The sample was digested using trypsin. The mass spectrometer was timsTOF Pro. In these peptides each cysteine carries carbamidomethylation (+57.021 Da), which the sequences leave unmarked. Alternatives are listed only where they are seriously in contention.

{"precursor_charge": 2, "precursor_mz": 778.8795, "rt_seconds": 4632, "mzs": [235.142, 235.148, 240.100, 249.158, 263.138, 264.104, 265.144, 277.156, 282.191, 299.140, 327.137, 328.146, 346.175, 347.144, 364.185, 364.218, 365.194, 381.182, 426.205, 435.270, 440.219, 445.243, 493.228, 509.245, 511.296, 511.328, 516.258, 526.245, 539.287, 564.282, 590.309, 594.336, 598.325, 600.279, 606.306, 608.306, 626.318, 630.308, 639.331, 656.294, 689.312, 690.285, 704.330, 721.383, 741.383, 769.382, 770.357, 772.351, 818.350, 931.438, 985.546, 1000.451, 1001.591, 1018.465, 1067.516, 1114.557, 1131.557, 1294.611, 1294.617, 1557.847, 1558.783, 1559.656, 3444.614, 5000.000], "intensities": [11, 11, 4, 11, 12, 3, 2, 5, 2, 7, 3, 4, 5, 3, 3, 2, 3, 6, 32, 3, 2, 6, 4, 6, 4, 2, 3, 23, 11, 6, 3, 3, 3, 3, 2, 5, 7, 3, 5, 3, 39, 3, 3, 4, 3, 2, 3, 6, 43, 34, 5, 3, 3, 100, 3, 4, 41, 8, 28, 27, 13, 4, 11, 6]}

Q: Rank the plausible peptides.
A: VYYLSLEYYMGR
Certainty: 0.99

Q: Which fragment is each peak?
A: y4 at 526.245, y5 +Y at 689.312, y6 +E at 818.350, y7 +L at 931.438, y8 +S at 1018.465, y9 +L at 1131.557, y10 +Y at 1294.611, b2 +VY at 263.138, b3 +Y at 426.205, b4 +L at 539.287, b5 +S at 626.318, y8-H2O at 1000.451, b5-H2O at 608.306, b6-H2O at 721.383, a2 at 235.142, a4 at 511.296, a5 at 598.325, p-NH3^2+ at 770.357, YL-CO internal at 249.158, YL internal at 277.156, YY-CO internal at 299.140, YY internal at 327.137, YLS-H2O internal at 346.175, YLS internal at 364.185, YYL internal at 440.219, SLEY internal at 493.228

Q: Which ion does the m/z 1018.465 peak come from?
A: Peak m/z 1018.465 -> y8: the last 8 residues (SLEYYMGR), charge 1+.

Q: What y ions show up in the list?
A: y4, y5, y6, y7, y8, y9 and y10.

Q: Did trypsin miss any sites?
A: It has none.